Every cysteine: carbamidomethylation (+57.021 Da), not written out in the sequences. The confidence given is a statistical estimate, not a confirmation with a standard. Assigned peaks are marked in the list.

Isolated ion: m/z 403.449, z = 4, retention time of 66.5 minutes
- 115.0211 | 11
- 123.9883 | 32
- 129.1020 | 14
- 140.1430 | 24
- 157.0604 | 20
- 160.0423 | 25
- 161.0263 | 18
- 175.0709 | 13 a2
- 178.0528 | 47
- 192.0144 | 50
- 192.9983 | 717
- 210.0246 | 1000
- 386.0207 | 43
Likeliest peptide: SDTSSKEIEEAMKR
Match confidence: 60%
Could also be: something else - 40%

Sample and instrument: The study covers Homo sapiens and Mus musculus. Enzyme: trypsin. Instrument for these spectra: Q Exactive.